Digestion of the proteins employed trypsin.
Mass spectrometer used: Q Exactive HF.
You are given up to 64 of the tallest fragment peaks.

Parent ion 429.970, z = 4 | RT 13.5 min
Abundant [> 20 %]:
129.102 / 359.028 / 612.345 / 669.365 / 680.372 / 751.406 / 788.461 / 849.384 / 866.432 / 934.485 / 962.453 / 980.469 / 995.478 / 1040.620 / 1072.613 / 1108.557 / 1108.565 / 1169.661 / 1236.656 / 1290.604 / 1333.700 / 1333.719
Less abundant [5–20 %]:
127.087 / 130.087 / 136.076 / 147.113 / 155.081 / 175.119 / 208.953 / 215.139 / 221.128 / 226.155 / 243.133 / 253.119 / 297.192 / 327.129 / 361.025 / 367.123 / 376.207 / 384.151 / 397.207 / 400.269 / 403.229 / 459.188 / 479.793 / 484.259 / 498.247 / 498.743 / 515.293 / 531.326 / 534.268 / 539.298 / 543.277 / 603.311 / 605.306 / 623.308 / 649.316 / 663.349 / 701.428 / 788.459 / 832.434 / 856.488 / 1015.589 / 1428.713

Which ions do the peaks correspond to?
y1 +K (147.113), y5 (680.372), y6 +A (751.406), y6^2 (376.207), y7 +D (866.432), y8 +E (995.478), y8^2 (498.247), y9 +L (1108.565), y10 +K (1236.656), y11 +P (1333.719), b2 +GP (155.081), b4 +ND (384.151), y1-H2O (129.102), y1-NH3 (130.087), y5-NH3 (663.349), b4-NH3 (367.123), a2 (127.087), int PND (327.129), int YRVD (534.268), immonium Y (136.076)

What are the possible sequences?
  GPNDPKLEDAYRVDK: 0.99